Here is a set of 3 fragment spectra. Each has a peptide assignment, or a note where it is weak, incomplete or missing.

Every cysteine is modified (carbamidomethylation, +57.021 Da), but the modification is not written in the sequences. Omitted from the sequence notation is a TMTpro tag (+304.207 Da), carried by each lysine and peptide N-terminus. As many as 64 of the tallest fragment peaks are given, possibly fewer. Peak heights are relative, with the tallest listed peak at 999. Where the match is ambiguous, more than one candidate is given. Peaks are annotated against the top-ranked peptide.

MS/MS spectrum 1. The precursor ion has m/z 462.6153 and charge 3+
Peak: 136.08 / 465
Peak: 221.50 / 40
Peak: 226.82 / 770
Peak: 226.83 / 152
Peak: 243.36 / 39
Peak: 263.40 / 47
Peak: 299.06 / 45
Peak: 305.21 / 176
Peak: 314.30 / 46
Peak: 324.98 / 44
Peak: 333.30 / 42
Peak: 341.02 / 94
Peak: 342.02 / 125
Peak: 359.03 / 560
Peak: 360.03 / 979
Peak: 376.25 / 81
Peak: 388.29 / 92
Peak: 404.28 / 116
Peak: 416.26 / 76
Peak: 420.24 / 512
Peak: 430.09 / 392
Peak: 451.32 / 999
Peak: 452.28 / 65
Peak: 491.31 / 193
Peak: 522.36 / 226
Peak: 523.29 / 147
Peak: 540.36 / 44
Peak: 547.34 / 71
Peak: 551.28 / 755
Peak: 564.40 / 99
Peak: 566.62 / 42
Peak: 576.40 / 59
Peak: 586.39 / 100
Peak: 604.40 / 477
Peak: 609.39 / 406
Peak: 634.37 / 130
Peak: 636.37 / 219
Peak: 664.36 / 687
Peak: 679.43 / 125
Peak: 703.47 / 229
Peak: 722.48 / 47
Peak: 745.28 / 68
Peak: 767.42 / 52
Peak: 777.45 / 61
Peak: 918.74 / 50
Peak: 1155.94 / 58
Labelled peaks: 451.32: y1, 522.36: y2, 609.39: y3, 722.48: y4, 420.24: b1, 551.28: b2, 664.36: b3, 777.45: b4, 523.29: a2, 636.37: a3, 305.21: intact tag
Top candidate: DMILSAK - more likely than not; or DMIISAK - less likely

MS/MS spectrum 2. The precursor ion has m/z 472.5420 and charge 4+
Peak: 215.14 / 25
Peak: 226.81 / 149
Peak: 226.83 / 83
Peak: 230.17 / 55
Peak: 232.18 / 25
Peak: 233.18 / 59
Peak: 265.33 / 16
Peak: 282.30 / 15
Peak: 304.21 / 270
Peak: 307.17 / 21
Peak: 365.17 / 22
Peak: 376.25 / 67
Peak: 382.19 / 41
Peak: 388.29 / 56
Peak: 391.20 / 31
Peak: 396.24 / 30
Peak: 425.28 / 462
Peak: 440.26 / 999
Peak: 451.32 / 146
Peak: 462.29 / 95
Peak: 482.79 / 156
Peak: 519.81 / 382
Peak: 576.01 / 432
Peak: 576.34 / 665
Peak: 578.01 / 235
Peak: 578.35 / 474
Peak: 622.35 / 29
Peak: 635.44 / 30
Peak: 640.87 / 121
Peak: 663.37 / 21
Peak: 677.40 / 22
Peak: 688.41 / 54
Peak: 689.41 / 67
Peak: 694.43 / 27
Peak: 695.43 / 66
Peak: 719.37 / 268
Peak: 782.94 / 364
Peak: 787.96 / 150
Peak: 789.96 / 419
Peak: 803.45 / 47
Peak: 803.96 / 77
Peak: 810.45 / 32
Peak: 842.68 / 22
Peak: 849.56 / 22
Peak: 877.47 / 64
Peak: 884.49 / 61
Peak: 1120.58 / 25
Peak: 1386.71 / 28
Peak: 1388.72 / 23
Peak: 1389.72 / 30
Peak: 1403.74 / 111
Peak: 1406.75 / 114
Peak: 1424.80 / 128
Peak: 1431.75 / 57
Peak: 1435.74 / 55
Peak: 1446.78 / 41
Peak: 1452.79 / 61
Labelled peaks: 304.21: y2 2+, 849.56: y4, 425.28: y4 2+, 482.79: y5 2+, 376.25: b1, 462.29: b3 2+, 519.81: b4 2+, 640.87: b6 2+, 663.37: int(KDD)
Top candidate: AKDDIEKR - more likely than not; or AKDDLEKR - less likely

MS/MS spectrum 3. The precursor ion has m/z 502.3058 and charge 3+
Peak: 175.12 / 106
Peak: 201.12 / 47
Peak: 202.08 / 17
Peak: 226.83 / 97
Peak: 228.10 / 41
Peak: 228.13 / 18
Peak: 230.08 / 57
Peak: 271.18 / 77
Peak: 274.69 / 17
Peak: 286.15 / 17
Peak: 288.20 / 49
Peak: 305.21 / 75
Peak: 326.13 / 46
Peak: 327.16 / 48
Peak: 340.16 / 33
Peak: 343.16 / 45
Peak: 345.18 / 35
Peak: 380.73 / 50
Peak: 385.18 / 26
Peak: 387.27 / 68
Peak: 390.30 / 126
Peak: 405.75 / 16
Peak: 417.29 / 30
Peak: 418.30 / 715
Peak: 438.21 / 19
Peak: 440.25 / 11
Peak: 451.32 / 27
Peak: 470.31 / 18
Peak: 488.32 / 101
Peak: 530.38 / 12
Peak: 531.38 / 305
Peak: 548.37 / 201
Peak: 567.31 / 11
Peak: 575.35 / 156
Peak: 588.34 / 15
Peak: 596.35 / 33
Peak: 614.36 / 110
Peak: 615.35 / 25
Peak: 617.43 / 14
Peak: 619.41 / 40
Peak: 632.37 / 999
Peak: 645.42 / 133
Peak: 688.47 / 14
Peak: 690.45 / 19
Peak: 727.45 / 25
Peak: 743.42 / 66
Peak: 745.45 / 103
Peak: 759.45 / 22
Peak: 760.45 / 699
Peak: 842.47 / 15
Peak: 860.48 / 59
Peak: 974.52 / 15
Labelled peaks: 175.12: y1, 288.20: y2, 387.27: y3, 488.32: y4, 575.35: y5, 632.37: y6, 745.45: y7, 860.48: y8, 974.52: y9, 418.30: b1, 531.38: b2, 645.42: b3, 760.45: b4, 271.18: y2-NH3, 470.31: y4-H2O, 614.36: y6-H2O, 615.35: y6-NH3, 727.45: y7-H2O, 842.47: y8-H2O, 743.42: b4-NH3, 390.30: a1, 617.43: a3, 201.12: int(TV), 202.08: int(ND-CO), 228.13: int(IN), 230.08: int(ND), 343.16: int(IND), 345.18: int(GSTV), 305.21: intact tag
Top candidate: IINDLGSTVLR - almost certain
Precursor error: +0.7 ppm | Cleavages seen: 10 of 10

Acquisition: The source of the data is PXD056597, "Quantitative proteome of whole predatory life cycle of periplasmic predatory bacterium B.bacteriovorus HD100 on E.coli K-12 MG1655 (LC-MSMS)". The sample was sourced from Bdellovibrio bacteriovorus HD100. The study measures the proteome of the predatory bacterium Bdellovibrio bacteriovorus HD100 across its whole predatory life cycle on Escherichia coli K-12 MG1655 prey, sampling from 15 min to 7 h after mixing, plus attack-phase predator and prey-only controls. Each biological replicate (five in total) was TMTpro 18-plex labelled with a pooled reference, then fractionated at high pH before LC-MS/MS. Digestion enzyme: trypsin. Recorded on Orbitrap Fusion Lumos.